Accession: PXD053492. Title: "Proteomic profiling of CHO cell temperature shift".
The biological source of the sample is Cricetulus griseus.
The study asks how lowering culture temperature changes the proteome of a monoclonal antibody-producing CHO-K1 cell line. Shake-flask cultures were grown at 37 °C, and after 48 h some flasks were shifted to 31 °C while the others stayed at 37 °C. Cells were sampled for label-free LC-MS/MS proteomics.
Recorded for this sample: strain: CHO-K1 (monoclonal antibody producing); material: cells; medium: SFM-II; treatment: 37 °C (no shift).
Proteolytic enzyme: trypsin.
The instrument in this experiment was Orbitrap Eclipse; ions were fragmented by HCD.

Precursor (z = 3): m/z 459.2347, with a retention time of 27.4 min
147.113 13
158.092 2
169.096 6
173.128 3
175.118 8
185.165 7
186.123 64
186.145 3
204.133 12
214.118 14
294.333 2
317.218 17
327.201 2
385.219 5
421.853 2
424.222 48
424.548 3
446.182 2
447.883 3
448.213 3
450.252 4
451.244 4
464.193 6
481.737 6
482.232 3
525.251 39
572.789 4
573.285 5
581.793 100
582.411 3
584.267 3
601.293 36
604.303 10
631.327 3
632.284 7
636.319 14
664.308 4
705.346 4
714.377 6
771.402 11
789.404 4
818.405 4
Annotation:
158.092,y1-NH3
169.096,int(PA)
175.118,y1
186.123,a2
214.118,b2
327.201,b3
424.222,y8++
481.737,y9++
525.251,y10++
572.789,y11-H2O++
573.285,y11-NH3++
581.793,y11++
601.293,b12++
604.303,y6
631.327,y12++
Best match: NVLSDSRPASSSR
Estimated confidence: near certain
Alternatives: none
Chemical formula: C54H94N20O22 | Calculated mass: 1374.6852 Da | Explained intensity: 70% | Cleavages seen: 7 of 12 | Protein's organism: Cricetulus griseus | Observed mass: 1374.682 Da | Order taken from the database: S6-R7, P8-S12